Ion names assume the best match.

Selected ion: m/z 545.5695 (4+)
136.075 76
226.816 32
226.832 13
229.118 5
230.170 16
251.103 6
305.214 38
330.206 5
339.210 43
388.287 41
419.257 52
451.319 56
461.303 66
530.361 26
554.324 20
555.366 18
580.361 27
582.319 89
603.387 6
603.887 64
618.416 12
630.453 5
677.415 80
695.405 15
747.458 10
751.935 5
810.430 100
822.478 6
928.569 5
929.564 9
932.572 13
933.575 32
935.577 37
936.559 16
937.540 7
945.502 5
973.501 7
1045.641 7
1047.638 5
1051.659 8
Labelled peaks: Imm-Y = 136.075, int(LD) = 229.118, intact tag = 305.214, y3-H2O++ = 330.206, y3++ = 339.210, b1 = 419.257, y1 = 451.319, int(PK[+304.2071]) = 530.361, a2 = 554.324, y4++ = 555.366, y2 = 580.361, b2 = 582.319, y5++ = 603.887, y3 = 677.415, b3 = 695.405, b7++ = 751.935, b4 = 810.430, a5 = 945.502, b5 = 973.501
Best candidate: [+304.2071]-NYLDYPK[+304.2071]PEK[+304.2071]
Reliability: 0.99
Runners-up: none
Formula: C83[13C]21H162N16[15N]6O27 | Monoisotopic mass: 2178.2506 Da | Share of listed intensity explained: 68% | Bond coverage: 9 of 9 | Precursor neutral mass: 2178.249 Da | Residues whose order the peaks leave open: none

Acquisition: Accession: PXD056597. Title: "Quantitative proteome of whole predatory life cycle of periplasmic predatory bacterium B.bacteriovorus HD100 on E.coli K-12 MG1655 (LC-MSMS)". The analysed material came from Bdellovibrio bacteriovorus HD100. Sample conditions: strain: HD100 and K-12 MG1655; material: cell pellet; genotype: wild type; medium: Ca/HEPES buffer. The digestion used trypsin. Measurements were performed with Orbitrap Fusion Lumos as the instrument.